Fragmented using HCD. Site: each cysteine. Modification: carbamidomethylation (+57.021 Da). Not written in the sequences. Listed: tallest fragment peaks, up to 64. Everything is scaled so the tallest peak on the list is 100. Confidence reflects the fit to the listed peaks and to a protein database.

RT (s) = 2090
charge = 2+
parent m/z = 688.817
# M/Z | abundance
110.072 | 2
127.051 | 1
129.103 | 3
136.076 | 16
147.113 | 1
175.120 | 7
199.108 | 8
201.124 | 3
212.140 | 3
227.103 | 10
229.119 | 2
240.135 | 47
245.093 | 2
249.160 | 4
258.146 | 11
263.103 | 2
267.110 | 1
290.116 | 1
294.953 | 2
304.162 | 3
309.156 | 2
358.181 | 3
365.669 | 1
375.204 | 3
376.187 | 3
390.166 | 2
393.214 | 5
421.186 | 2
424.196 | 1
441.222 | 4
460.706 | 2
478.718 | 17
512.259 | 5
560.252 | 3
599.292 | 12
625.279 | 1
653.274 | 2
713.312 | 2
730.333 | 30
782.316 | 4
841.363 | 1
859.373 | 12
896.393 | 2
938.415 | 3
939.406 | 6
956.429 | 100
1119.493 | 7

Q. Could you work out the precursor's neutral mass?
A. Neutral mass: 1375.619 Da; formula: (m/z − 1.00728) × 2.

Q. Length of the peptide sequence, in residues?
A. Residue count: 12.

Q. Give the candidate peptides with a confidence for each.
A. GSLYPEMSAHER (confidence 99%)

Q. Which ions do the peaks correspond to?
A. 956.43 (y8) | 240.14 (b3-H2O) | 730.33 (y6) | 478.72 (y8^2) | 136.08 (Y immonium) | 859.37 (y7) | 599.29 (y5) | 258.15 (b3) | 227.10 (PE internal) | 199.11 (PE-CO internal) | 175.12 (y1) | 1119.49 (y9) | 939.41 (y8-NH3) | 512.26 (y4) | 441.22 (y3) | 560.25 (y9^2) | 938.42 (y8-H2O) | 201.12 (SL internal) | 304.16 (y2) | 653.27 (PEMSAH internal) | 713.31 (y6-NH3) | 110.07 (H immonium) | 421.19 (y7-H2O^2) | 390.17 (YPE internal) | 424.20 (y3-NH3) | 365.67 (y6^2) | 267.11 (HE internal) | 841.36 (y7-H2O) | 127.05 (b2-H2O) | 290.12 (MSA internal)